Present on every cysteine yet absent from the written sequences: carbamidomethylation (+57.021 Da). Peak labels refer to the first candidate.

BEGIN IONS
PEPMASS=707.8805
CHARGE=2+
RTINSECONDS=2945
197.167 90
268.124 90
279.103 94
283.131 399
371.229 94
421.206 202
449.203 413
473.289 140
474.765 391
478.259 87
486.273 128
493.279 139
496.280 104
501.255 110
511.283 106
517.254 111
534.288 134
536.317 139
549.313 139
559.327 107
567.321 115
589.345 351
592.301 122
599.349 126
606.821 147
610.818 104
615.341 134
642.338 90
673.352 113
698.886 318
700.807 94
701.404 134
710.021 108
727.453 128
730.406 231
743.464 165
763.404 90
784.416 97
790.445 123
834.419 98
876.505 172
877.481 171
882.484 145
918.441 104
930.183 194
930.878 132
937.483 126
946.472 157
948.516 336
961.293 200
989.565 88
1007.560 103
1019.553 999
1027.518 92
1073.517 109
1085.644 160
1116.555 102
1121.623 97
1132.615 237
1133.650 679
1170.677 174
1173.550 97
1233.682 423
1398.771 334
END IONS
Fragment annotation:
- y2, 283.131
- y7, 784.416
- b3, 371.229
- b4, 534.288
- b6, 730.406
- b7, 877.481
- b8, 948.516
- b8(2+), 474.765
- b9, 1019.553
- b11, 1233.682
- y11-H2O(2+), 642.338
- precursor-H2O(2+), 698.886
- internal KEY, 421.206
- internal PVFAA, 486.273
- internal PVFAAL, 599.349
Top candidate: IKEYPVFAALTY, probability 0.99
Mods: none | Chemical formula: C70H103N13O18 | Bonds covered: 9 of 11 | Protein match: Adenine phosphoribosyltransferase (apt, A5FFL9) | Protein positions: 159-170 | Taxon: Flavobacterium johnsoniae | Neutral mass: 1413.746 Da | Residues whose order the peaks leave open: I1-E3

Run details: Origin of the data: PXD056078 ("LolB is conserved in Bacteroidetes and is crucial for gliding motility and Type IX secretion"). Organism of origin: Flavobacterium johnsoniae. The proteins underwent trypsin digestion. The mass spectrometer was timsTOF Pro.